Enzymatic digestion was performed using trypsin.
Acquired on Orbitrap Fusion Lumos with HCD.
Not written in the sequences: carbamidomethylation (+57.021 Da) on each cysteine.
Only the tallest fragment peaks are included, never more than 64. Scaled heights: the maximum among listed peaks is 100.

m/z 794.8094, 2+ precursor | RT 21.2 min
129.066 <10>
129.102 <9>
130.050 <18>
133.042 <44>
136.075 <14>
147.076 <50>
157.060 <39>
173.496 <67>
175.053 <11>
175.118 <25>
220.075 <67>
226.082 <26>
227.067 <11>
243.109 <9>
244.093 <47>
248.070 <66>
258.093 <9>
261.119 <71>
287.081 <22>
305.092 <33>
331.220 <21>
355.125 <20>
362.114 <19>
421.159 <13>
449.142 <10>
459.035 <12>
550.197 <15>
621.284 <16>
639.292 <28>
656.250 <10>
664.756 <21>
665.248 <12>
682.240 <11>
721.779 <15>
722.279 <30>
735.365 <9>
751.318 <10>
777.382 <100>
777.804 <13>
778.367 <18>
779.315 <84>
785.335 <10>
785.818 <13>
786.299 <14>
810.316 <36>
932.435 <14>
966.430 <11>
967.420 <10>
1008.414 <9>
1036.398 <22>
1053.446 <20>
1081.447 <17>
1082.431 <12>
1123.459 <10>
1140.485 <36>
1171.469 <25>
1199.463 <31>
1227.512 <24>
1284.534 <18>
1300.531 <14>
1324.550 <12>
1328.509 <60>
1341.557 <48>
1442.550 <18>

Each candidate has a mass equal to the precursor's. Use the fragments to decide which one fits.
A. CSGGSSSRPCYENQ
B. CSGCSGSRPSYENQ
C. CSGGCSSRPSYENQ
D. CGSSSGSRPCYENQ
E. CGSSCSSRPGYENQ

Choice A (CSGGSSSRPCYENQ).

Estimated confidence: 0.99
Peak annotations: [(779.315, "b8"), (261.119, "y2"), (220.075, "a2"), (248.070, "b2"), (1328.509, "b12"), (147.076, "y1"), (1341.557, "y12"), (244.093, "y2-NH3"), (133.042, "a1"), (810.316, "y6"), (1140.485, "y9"), (305.092, "b3"), (1199.463, "b11"), (1171.469, "a11"), (1227.512, "y10"), (287.081, "b3-H2O"), (1036.398, "b10"), (664.756, "b12 2+"), (1053.446, "y8"), (362.114, "b4"), (130.050, "y1-NH3"), (1442.550, "b13"), (1284.534, "y11"), (550.197, "internal PCYE"), (721.779, "b13 2+"), (136.075, "Y immonium"), (786.299, "parent-NH3 2+"), (421.159, "internal PCY"), (129.066, "y1-H2O"), (1123.459, "y9-NH3"), (449.142, "b5"), (751.318, "a8"), (243.109, "y2-H2O"), (258.093, "internal PC")]